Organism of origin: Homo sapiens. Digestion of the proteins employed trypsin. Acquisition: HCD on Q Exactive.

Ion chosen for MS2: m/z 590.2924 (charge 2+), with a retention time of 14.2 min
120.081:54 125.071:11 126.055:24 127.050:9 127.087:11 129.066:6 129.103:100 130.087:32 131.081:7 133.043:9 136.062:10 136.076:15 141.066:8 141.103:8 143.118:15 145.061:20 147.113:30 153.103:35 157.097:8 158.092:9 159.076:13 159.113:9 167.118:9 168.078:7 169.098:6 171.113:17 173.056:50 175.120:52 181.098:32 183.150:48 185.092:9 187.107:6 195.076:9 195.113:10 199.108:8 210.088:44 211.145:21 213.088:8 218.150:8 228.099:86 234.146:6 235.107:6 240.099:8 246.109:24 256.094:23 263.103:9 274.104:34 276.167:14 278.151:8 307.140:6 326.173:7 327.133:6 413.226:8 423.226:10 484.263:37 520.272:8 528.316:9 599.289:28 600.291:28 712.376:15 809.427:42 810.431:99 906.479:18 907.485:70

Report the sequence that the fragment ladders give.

The neutral mass calculated from the precursor m/z 590.2924 and charge 2+ is 1178.570 Da.

y series, read from the C-terminus, beginning at water plus a proton (19.018):
y1 175.120: +156.102 = R
y2 276.167: +101.047 = T
y3 413.226: +137.059 = H
y4 484.263: +71.037 = A
y5 599.289: +115.026 = D
y6 712.376: +113.087 = L/I
y7 809.427: +97.051 = P
y8 906.479: +97.052 = P
Beyond the last y ion, up to the whole peptide (MH+): 273.10 = a gap that may be C(+57.02) + L/I, or S + W (this step gives no order)

b series, N-terminal end first, starting from the mass of a proton (1.007):
b2 173.056: +172.049 = a gap that may be D + G (this step gives no order)
b3 274.104: +101.048 = T

Sequence with mass gaps: <172.049>TPPLDAHTR. Leu and Ile weigh the same, so both are written L.

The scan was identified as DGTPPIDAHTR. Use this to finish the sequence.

172.049 = DG (calculated 172.048)
Whole peptide: calculated 1178.568 Da, measured 1178.570.

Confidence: high, 99%
Assignments:
ion	m/z
a2	145.061
y1-NH3	158.092
b2	173.056
y1	175.120
a3	246.109
b3-H2O	256.094
b3	274.104
y2	276.167
int(PID)	326.173
y3	413.226
int(PPID)	423.226
y4	484.263
y5	599.289
y6	712.376
y7	809.427
y8	906.479